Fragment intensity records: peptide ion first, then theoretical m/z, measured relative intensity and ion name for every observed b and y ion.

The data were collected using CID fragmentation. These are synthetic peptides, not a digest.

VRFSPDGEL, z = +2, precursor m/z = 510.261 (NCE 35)
- 256.177 (8) (b2)
- 261.145 (2) (y2)
- 318.166 (2) (y3)
- 351.682 (1) (b6^2)
- 380.193 (1) (b7^2)
- 403.245 (4) (b3)
- 433.193 (4) (y4)
- 444.714 (100) (b8^2)
- 490.277 (25) (b4)
- 530.246 (16) (y5)
- 617.278 (2) (y6)
- 702.357 (8) (b6)
- 759.378 (7) (b7)
- 764.346 (6) (y7)
- 888.421 (52) (b8)

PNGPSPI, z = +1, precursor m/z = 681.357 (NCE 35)
- 212.103 (3) (b2)
- 229.155 (83) (y2)
- 269.124 (11) (b3)
- 316.187 (13) (y3)
- 366.177 (17) (b4)
- 413.239 (44) (y4)
- 453.209 (87) (b5)
- 470.261 (100) (y5)
- 550.262 (30) (b6)
- 584.304 (30) (y6)

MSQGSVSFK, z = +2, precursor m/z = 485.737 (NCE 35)
- 147.113 (3) (y1)
- 219.080 (26) (b2)
- 294.181 (8) (y2)
- 347.138 (8) (b3)
- 376.701 (45) (y7^2)
- 381.213 (26) (y3)
- 404.160 (5) (b4)
- 420.217 (18) (y8^2)
- 480.282 (8) (y4)
- 567.314 (14) (y5)
- 590.260 (5) (b6)
- 624.335 (100) (y6)
- 677.292 (3) (b7)
- 752.394 (95) (y7)
- 824.361 (3) (b8)
- 839.426 (72) (y8)

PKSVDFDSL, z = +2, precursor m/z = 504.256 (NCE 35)
- 219.134 (56) (y2)
- 226.155 (19) (b2)
- 313.187 (3) (b3)
- 334.161 (19) (y3)
- 395.193 (31) (b7^2)
- 412.255 (31) (b4)
- 438.709 (88) (b8^2)
- 481.229 (78) (y4)
- 527.282 (69) (b5)
- 596.256 (22) (y5)
- 674.351 (62) (b6)
- 782.357 (12) (y7)
- 789.378 (100) (b7)
- 876.410 (59) (b8)
- 910.452 (6) (y8)

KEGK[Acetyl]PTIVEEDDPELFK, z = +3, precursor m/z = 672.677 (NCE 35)
- 243.140 (2) (b4^2)
- 258.145 (3) (b2)
- 268.658 (2) (y4^2)
- 294.181 (26) (y2)
- 317.184 (5) (y5^2)
- 342.190 (4) (b6^2)
- 374.697 (2) (y6^2)
- 398.732 (14) (b7^2)
- 407.265 (10) (y3)
- 432.211 (2) (y7^2)
- 448.266 (35) (b8^2)
- 485.272 (96) (b4)
- 496.732 (8) (y8^2)
- 512.787 (42) (b9^2)
- 536.308 (5) (y4)
- 561.253 (27) (y9^2)
- 577.309 (48) (b10^2)
- 582.325 (5) (b5)
- 610.788 (61) (y10^2)
- 633.361 (69) (y5)
- 634.822 (61) (b11^2)
- 683.372 (12) (b6)
- 692.336 (32) (b12^2)
- 717.854 (2) (y12^2)
- 740.862 (3) (b13^2)
- 748.388 (48) (y6)
- 766.380 (44) (y13^2)
- 796.456 (64) (b7)
- 805.383 (20) (b14^2)
- 851.433 (2) (y14^2)
- 861.925 (60) (b15^2)
- 863.415 (100) (y7)
- 879.943 (2) (y15^2)
- 895.525 (61) (b8)
- 935.459 (85) (b16^2)
- 992.457 (70) (y8)
- 1024.567 (19) (b9)
- 1121.500 (64) (y9)
- 1220.568 (16) (y10)
- 1333.652 (2) (y11)
- 1383.664 (2) (b12)

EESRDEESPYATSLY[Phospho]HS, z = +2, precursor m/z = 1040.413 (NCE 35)
- 346.124 (2) (b3)
- 481.689 (14) (b8^2)
- 486.138 (25) (y3)
- 502.226 (6) (b4)
- 530.215 (2) (b9^2)
- 599.223 (45) (y4)
- 603.247 (13) (y10^2)
- 611.747 (3) (b10^2)
- 617.253 (38) (b5)
- 647.265 (2) (b11^2)
- 667.769 (11) (y11^2)
- 686.255 (31) (y5)
- 732.290 (6) (y12^2)
- 741.305 (4) (b13^2)
- 746.295 (31) (b6)
- 787.302 (44) (y6)
- 789.803 (5) (y13^2)
- 858.339 (52) (y7)
- 867.854 (4) (y14^2)
- 875.338 (63) (b7)
- 911.370 (100) (y15^2)
- 962.370 (46) (b8)
- 975.891 (8) (y16^2)
- 987.891 (45) (b16^2)
- 1021.403 (12) (y8)
- 1059.422 (4) (b9)
- 1118.455 (94) (y9)
- 1205.487 (74) (y10)
- 1222.486 (27) (b10)
- 1293.523 (43) (b11)
- 1334.530 (9) (y11)
- 1394.571 (26) (b12)
- 1463.573 (33) (y12)
- 1481.603 (12) (b13)
- 1578.600 (18) (y13)
- 1594.687 (30) (b14)
- 1821.733 (9) (y15)
- 1837.716 (5) (b15)

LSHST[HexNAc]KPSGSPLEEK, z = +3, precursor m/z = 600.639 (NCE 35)
- 276.155 (53) (y2)
- 338.182 (20) (b3)
- 425.214 (13) (b4)
- 472.240 (27) (y9^2)
- 521.264 (40) (b8^2)
- 615.335 (13) (y5)
- 688.351 (20) (y11^2)
- 698.359 (60) (b12^2)
- 731.867 (100) (y12^2)
- 759.388 (7) (y7)
- 762.881 (53) (b13^2)
- 827.402 (7) (b14^2)
- 843.913 (7) (y14^2)
- 943.473 (67) (y9)

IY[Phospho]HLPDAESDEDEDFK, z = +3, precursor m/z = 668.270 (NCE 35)
- 294.181 (25) (y2)
- 304.136 (3) (b4^2)
- 327.142 (2) (y5^2)
- 352.662 (2) (b5^2)
- 357.121 (6) (b2)
- 409.208 (11) (y3)
- 410.175 (21) (b6^2)
- 445.694 (10) (b7^2)
- 449.177 (18) (y7^2)
- 492.693 (16) (y8^2)
- 494.180 (13) (b3)
- 510.215 (57) (b8^2)
- 538.251 (15) (y4)
- 553.731 (38) (b9^2)
- 557.215 (10) (y9^2)
- 592.733 (9) (y10^2)
- 607.264 (26) (b4)
- 611.245 (23) (b10^2)
- 650.247 (100) (y11^2)
- 653.278 (67) (y5)
- 675.766 (3) (b11^2)
- 698.773 (17) (y12^2)
- 704.317 (3) (b5)
- 733.280 (14) (b12^2)
- 755.315 (8) (y13^2)
- 782.320 (37) (y6)
- 797.801 (12) (b13^2)
- 819.344 (22) (b6)
- 823.844 (4) (y14^2)
- 855.314 (44) (b14^2)
- 890.381 (22) (b7)
- 897.347 (41) (y7)
- 928.849 (10) (b15^2)
- 945.359 (4) (y15^2)
- 984.379 (71) (y8)
- 1019.423 (21) (b8)
- 1106.455 (4) (b9)
- 1113.422 (7) (y9)
- 1184.459 (3) (y10)
- 1221.482 (1) (b10)

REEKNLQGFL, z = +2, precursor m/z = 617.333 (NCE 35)
- 279.170 (8) (y2)
- 286.151 (13) (b2)
- 329.169 (6) (b5^2)
- 336.192 (2) (y3)
- 385.711 (4) (b6^2)
- 410.240 (3) (y7^2)
- 415.194 (27) (b3)
- 449.741 (14) (b7^2)
- 464.250 (14) (y4)
- 478.251 (11) (b8^2)
- 543.289 (100) (b4)
- 551.786 (49) (b9^2)
- 577.334 (10) (y5)
- 657.331 (20) (b5)
- 691.377 (3) (y6)
- 770.416 (40) (b6)
- 819.472 (7) (y7)
- 898.474 (31) (b7)
- 948.515 (5) (y8)
- 955.496 (14) (b8)
- 1077.557 (2) (y9)

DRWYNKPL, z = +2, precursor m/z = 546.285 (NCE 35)
- 229.155 (60) (y2)
- 272.135 (3) (b2)
- 357.250 (3) (y3)
- 432.212 (2) (b6^2)
- 458.215 (2) (b3)
- 471.293 (6) (y4)
- 480.738 (30) (b7^2)
- 488.772 (49) (y7^2)
- 621.278 (7) (b4)
- 735.321 (13) (b5)
- 820.435 (2) (y6)
- 863.416 (100) (b6)